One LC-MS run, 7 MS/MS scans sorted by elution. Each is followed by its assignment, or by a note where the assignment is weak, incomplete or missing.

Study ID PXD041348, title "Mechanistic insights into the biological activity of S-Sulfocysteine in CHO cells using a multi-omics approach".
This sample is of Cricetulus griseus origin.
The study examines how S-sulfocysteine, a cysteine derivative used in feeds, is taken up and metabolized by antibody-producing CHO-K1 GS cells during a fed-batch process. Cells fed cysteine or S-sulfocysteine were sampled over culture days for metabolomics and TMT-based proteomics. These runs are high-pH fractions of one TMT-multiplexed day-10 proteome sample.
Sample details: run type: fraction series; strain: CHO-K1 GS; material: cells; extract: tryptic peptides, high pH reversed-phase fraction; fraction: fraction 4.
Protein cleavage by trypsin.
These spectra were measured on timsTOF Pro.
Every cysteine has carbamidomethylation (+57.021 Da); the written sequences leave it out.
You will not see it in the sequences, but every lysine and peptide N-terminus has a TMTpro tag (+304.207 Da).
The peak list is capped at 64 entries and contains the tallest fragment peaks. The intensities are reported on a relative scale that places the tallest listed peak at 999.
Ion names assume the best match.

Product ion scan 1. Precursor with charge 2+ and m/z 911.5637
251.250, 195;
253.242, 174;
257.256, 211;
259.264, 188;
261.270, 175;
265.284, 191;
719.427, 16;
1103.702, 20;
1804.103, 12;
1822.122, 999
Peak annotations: b4 = 719.427; y4 = 1103.702; precursor = 1822.122
First choice: LSVDYGKK 45%; or ISVDYGKK 15%
The I/L forms fit the peaks equally well.

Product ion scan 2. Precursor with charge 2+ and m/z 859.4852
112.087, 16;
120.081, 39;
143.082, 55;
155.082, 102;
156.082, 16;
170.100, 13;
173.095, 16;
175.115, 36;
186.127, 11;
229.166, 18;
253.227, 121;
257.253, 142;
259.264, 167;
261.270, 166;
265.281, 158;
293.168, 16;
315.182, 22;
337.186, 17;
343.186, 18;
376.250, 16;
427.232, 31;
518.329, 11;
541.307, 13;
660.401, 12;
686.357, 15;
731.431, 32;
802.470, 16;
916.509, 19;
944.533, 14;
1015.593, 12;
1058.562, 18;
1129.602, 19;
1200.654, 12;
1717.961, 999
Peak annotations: imm(R-NH3) = 112.087; imm(F) = 120.081; b1 = 376.250; b3 = 518.329; b5 = 660.401; y7-NH3 = 686.357; b6 = 731.431; b7 = 802.470; y10 = 916.509; b9 = 944.533; b10 = 1015.593; y12 = 1058.562; y13 = 1129.602; y14 = 1200.654; precursor = 1717.961
First choice: AAAAAAAAAAPGVFAGR 90%
Bond coverage: 8 of 16
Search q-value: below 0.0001
Order not shown by the fragments: P11-R17

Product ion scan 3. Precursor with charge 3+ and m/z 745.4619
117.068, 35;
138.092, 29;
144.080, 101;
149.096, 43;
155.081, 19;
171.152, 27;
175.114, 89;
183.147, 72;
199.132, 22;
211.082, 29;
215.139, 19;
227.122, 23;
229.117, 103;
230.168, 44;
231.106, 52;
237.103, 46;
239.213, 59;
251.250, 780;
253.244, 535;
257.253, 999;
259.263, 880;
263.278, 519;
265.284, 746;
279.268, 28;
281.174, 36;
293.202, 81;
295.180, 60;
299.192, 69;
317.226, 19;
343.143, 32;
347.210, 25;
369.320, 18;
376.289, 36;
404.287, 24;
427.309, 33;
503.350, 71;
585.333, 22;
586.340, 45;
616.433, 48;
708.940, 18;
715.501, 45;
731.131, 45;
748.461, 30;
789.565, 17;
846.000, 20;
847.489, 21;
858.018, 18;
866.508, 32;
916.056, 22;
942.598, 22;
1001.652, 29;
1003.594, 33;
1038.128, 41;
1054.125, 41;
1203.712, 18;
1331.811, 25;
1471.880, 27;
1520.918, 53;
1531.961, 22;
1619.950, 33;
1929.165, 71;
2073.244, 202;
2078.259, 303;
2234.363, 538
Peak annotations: a1 = 376.289; b1 = 404.287; b2 = 503.350; y5 = 585.333; b3 = 616.433; b4 = 715.501; y14-NH3 2+ = 858.018; y14 2+ = 866.508; y15 2+ = 916.056; b7-H2O = 942.598; y10 = 1331.811; precursor = 2234.363
First choice: VVLVTSGGTKVPLEAR 90%
Bond coverage: 6 of 15
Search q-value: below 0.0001
Order not shown by the fragments: T5-S6, G7-V11, P12-R16

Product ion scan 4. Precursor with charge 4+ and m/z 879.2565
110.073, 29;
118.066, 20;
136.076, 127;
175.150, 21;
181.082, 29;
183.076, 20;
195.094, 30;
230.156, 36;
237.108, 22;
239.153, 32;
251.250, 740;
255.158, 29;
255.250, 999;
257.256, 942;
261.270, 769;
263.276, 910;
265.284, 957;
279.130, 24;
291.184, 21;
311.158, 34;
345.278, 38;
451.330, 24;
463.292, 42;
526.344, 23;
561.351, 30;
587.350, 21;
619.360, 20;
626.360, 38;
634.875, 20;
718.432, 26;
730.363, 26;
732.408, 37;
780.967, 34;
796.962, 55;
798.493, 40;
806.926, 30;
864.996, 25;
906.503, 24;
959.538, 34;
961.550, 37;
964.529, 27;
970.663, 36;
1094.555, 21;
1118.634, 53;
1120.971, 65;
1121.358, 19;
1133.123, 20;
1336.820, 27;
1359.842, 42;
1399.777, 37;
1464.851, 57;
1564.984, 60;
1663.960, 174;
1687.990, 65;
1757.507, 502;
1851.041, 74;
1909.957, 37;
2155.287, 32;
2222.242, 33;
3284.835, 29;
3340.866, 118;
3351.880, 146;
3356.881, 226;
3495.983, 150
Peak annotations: imm(Y) = 136.076; b9 2+ = 796.962; y11 2+ = 961.550; y3 = 970.663; y14 2+ = 1133.123; b7 = 1336.820; y6 = 1359.842; b8 = 1464.851; b10 = 1663.960; y9 = 1687.990; precursor 2+ = 1757.507; y10 = 1851.041
First choice: KGIVDQSQQAYQEAFEISKK 90%
Bond coverage: 8 of 19
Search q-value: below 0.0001
Order not shown by the fragments: K1-Q6, Q12-A14, F15-I17, S18-K20

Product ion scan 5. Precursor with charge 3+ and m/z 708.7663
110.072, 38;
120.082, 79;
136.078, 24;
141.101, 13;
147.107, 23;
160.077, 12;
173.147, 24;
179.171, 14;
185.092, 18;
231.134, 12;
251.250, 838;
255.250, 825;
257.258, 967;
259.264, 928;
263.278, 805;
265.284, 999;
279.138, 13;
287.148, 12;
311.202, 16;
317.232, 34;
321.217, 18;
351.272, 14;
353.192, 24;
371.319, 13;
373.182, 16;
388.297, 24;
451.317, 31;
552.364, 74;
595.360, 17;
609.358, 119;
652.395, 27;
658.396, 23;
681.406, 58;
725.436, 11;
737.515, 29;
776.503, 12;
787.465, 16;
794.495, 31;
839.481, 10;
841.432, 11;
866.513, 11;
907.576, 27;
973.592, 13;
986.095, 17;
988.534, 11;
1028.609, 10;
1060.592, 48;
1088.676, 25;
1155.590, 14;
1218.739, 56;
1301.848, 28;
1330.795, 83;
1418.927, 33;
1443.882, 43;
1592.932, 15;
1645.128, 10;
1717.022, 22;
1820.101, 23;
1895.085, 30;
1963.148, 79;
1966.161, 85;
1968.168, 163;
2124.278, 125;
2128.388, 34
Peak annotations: imm(F) = 120.082; y1 = 451.317; y2 = 552.364; b5 2+ = 609.358; y3 = 681.406; b1 = 737.515; y4 = 794.495; y5 = 907.576; b4 = 1088.676; b6 = 1330.795; b7 = 1443.882; precursor = 2124.278
First choice: KFGFEIIETK 90%
Bond coverage: 7 of 9
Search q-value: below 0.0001
Order not shown by the fragments: F2-F4

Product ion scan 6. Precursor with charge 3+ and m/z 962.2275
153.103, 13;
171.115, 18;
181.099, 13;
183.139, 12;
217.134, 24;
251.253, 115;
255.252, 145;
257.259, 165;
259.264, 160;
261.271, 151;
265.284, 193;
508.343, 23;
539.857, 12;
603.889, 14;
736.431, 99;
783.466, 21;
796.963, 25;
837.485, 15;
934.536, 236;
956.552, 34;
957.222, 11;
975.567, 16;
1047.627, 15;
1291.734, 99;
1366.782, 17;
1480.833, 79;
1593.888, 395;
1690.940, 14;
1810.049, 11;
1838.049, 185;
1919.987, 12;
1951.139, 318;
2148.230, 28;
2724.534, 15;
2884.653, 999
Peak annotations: y2 = 508.343; b4 2+ = 539.857; b5 2+ = 603.889; y4 = 736.431; y5 = 837.485; y6 = 934.536; precursor-NH3 3+ = 956.552; y7 = 1047.627; y9 = 1291.734; b6 = 1366.782; b7 = 1480.833; a10 = 1810.049; b10 = 1838.049; b11 = 1951.139; precursor = 2884.653
First choice: KLVEQCNLPFLPTPMGK 99%
Bond coverage: 10 of 16
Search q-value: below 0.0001
Order not shown by the fragments: K1-E4, P9-F10, P14-M15, G16-K17

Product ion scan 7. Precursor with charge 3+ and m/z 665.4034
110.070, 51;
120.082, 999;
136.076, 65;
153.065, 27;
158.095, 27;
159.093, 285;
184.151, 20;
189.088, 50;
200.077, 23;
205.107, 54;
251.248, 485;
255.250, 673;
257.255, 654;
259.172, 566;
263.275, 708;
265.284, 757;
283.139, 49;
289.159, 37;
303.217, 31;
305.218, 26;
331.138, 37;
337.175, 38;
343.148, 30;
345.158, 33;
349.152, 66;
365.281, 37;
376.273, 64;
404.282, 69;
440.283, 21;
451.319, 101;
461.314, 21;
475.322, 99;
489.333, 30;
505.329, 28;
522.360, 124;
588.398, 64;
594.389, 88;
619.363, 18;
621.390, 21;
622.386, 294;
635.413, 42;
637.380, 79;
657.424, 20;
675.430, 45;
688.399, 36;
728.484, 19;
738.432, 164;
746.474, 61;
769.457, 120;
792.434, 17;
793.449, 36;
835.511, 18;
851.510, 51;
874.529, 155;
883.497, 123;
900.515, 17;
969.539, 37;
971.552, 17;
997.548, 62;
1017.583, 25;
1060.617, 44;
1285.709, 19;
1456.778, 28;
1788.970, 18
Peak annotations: imm(W) = 159.093; y1 = 451.319; b2 = 489.333; b3 = 588.398; b4-H2O = 657.424; b4 = 675.430; b5 = 746.474; y5 = 835.511; b6 = 874.529; b7 = 1060.617
First choice: ALVSAQWVAEALK 80%; or ALVSAQWVAELAK 10%
These differ by one swap of neighbours.